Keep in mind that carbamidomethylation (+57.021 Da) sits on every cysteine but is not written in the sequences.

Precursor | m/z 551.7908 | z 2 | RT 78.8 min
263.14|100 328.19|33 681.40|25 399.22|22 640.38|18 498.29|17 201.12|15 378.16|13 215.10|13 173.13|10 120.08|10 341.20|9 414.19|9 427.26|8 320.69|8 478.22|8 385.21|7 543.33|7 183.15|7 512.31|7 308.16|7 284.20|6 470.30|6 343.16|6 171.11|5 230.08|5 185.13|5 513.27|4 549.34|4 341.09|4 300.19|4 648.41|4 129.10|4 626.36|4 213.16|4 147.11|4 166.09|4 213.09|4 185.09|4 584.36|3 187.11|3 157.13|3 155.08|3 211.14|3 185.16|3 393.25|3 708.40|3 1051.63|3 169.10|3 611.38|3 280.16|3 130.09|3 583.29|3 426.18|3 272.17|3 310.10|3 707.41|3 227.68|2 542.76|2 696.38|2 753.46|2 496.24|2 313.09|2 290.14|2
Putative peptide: VDIVAINDPF
Confidence: 99%
Elemental formula: C51H79N11O16
Precursor mass error: -3.2 ppm
Intensity explained: 58%
Cleavages seen: 8 of 9
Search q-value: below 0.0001
Neutral mass: 1101.567 Da
Termini: one end was not made by the enzyme
Peaks accounted for:
imm(F): 120.08
int AI-CO: 157.13
y1: 166.09
int VA: 171.11
int DP-CO: 185.09
int AI: 185.13
int IV-CO: 185.16
a2: 187.11
int DP: 213.09
int IV: 213.16
b2: 215.10
int ND: 230.08
y2: 263.14
int IVA: 284.20
a3: 300.19
b3: 328.19
int IND: 343.16
y3: 378.16
int DIVA: 399.22
int AIND: 414.19
b4: 427.26
a5: 470.30
b5: 498.29
b6: 611.38
b7-H2O: 707.41

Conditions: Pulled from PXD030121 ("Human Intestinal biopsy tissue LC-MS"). Species sampled: Homo sapiens. Experimental condition: material: colon biopsy tissue; clinical group: severe ulcerative colitis; treatment: none (no infliximab history). enzyme=trypsin. The fragmentation method was HCD, and the measurements were made on Orbitrap Exploris 480.